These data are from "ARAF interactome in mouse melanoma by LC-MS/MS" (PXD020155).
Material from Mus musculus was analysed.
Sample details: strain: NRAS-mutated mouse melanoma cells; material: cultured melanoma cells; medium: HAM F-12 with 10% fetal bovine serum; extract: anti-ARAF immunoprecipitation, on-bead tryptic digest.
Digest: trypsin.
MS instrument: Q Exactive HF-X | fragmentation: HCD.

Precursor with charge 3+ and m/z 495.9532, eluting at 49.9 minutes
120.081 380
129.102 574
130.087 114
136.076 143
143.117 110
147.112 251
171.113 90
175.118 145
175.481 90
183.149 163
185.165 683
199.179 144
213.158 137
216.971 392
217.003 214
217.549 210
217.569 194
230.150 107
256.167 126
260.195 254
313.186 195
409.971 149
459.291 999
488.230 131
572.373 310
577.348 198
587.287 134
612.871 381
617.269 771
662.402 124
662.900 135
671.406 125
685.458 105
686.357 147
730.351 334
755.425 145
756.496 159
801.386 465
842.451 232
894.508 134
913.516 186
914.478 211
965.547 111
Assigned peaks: y4 (459.291) | b5 (617.269) | y1-H2O (129.102) | b7 (801.386) | b2-NH3^2+ (120.081) | b6 (730.351) | y5 (572.373) | y1 (147.112) | b8 (914.478) | int PSK (313.186) | y7 (756.496) | b4 (488.230) | y1-NH3 (130.087) | y4^2+ (230.150) | y6 (685.458)
Candidate peptides:
#1 RVCEEIAIIPSKK [secure]
PTMs: none
Source protein: Small ribosomal subunit protein eS17 (Rps17, P63276)
Organism: Mus musculus
Precursor neutral mass: 1484.838 Da
Residues the ladder does not order: R1-E4, P10-K12